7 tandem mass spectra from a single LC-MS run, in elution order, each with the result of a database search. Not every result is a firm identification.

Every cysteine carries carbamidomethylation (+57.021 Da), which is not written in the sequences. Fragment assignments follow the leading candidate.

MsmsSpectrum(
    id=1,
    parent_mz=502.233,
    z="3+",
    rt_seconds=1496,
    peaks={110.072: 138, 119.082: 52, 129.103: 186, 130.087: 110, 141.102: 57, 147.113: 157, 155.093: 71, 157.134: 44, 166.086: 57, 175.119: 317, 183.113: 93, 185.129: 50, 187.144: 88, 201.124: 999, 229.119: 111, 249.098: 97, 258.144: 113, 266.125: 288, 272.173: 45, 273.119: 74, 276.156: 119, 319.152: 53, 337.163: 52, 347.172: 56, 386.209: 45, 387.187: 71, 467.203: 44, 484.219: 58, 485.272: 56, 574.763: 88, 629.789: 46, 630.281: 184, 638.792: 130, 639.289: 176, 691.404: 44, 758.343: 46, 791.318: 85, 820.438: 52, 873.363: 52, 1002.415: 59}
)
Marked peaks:
y1 +K 147.11
y2 +E 276.16
y9^2 574.76
y10^2 +Q 638.79
b2 +DL 229.12
y1-18 129.10
y1-17 130.09
y2-18 258.14
y3-18 387.19
y7-18 873.36
y10-18^2 629.79
a2 201.12
y10^2 isotope 639.29
Best hit: DLQTRDEQNEEK
Estimated confidence: strong

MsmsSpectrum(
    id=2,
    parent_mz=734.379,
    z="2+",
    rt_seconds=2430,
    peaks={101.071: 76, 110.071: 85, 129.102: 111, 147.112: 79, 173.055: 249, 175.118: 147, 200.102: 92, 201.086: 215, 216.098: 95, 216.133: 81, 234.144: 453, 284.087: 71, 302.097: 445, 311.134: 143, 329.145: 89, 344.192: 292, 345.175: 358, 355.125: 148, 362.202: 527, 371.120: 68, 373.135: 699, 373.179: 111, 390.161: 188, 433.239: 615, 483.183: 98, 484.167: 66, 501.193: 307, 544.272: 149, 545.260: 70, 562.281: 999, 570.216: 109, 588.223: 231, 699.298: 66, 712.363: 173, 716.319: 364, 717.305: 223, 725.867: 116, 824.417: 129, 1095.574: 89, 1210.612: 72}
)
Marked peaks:
y1 +R 175.12
y7 824.42
y10 +GLT 1095.57
y11 +D 1210.61
b3 +TRD 373.18
precursor-17^2 725.87
immonium H 110.07
Best hit: TRDGLTPLHCAAR
Estimated confidence: strong

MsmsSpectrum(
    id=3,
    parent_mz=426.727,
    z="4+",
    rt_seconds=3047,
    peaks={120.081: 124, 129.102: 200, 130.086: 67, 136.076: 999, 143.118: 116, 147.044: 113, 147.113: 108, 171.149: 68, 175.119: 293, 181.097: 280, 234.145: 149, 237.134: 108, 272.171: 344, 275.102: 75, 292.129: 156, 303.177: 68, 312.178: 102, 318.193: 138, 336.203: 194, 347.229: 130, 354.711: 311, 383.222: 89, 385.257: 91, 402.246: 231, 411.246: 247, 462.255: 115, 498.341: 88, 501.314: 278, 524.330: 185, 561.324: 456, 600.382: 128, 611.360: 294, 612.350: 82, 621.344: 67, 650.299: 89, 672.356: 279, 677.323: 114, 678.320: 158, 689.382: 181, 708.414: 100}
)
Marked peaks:
y1 +R 175.12
y2 +P 272.17
y3 +L 385.26
y4 +I 498.34
a2 143.12
Best hit: GIRPGNSGSQDHILPR
Estimated confidence: strong
Probable co-eluting peptide: HVVPNEVVVQR (3+), giving b2 237.13, y2 303.18, b3 336.20, y3 402.25, y4 501.31, y5 600.38

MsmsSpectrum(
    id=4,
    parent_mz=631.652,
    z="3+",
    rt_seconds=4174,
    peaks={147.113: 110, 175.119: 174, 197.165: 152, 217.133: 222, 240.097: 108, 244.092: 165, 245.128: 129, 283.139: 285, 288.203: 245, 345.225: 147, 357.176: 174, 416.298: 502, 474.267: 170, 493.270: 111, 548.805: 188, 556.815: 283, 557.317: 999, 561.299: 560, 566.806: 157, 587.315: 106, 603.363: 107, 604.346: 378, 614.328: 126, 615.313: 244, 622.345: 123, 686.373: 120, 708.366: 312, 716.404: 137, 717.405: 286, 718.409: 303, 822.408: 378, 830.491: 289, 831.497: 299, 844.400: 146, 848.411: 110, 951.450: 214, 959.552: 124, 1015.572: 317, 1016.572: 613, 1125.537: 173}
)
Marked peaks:
y1 +R 175.12
y3 +VA 345.23
y4 +E 474.27
y5 +S 561.30
y6 +F 708.37
y7 +N 822.41
y8 +E 951.45
b6 686.37
Best hit: VDKTLEQQENFSEVAR
Estimated confidence: very strong

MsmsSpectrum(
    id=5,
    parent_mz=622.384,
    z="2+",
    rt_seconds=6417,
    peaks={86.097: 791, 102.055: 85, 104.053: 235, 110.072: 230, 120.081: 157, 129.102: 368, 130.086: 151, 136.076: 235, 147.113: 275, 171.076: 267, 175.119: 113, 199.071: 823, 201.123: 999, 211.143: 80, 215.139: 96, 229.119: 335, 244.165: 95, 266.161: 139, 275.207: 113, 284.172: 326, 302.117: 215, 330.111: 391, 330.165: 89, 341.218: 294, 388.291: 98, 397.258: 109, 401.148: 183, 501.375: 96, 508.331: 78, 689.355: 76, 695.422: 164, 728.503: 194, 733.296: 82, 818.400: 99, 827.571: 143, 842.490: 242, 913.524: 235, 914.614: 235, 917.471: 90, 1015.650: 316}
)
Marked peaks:
y1 +K 147.11
y2 +K 275.21
y3 +L 388.29
y4 +L 501.38
y6 +NI 728.50
y7 +V 827.57
y9 +TS 1015.65
y9^2 508.33
b2 +DL 229.12
b3 +T 330.17
y1-18 129.10
y1-17 130.09
a2 201.12
LT internal 215.14
NIL internal 341.22
immonium L/I 86.10
Best hit: DLTSVNILLKK
Estimated confidence: very strong

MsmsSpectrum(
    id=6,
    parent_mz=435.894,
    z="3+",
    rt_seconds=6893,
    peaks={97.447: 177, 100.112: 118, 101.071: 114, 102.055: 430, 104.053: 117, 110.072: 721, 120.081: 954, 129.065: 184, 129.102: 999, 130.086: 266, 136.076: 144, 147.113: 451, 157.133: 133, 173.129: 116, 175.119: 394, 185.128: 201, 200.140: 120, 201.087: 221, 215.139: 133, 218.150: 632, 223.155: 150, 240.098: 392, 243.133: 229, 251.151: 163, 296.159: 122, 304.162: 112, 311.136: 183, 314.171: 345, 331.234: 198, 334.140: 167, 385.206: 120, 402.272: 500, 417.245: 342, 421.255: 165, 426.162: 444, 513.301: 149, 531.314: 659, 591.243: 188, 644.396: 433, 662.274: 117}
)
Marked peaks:
y1 +K 147.11
y2 +A 218.15
y3 +L 331.23
y4 +A 402.27
y5 +E 531.31
y6 +I 644.40
b5 591.24
b6 +A 662.27
y1-18 129.10
y1-17 130.09
y2-18 200.14
y5-18 513.30
b2-18 240.10
b3-18 311.14
b4-18 426.16
a1 102.06
AI-28 internal 157.13
AI internal 185.13
EA internal 201.09
IE-28 internal 215.14
IE internal 243.13
AIE-18 internal 296.16
AIE internal 314.17
ADF internal 334.14
AIEA internal 385.21
immonium Q 101.07
immonium F 120.08
Best hit: EQADFAIEALAK
Estimated confidence: weak
Also possible: EQADFALEALAK (weak)
The I/L forms fit the peaks equally well.

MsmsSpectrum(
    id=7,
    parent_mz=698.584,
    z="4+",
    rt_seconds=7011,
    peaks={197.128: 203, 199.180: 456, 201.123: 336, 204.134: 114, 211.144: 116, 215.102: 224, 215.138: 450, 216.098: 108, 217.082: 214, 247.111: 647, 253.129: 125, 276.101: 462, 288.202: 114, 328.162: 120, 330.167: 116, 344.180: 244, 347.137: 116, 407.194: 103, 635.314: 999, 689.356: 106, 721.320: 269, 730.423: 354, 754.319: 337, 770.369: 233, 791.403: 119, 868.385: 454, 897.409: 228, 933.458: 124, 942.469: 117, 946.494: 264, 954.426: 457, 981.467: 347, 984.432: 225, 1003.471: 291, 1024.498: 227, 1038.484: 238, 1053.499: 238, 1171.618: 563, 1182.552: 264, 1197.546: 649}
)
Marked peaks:
y6 730.42
y8 +SE 946.49
y13^2 791.40
y17^2 1038.48
b3 +SGM 276.10
b4 +A 347.14
Best hit: SGMAQQIAYEMHLEQQSEGELQKR
Estimated confidence: strong

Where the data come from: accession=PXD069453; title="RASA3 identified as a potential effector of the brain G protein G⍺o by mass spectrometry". The sample comes from Mus musculus. Sample conditions: material: whole brain lysate immunoprecipitate; treatment: control IgG IP; extract: gel plug in-gel tryptic digest. Digestion was done with trypsin. Fragmentation by HCD; spectra measured on Q Exactive Plus.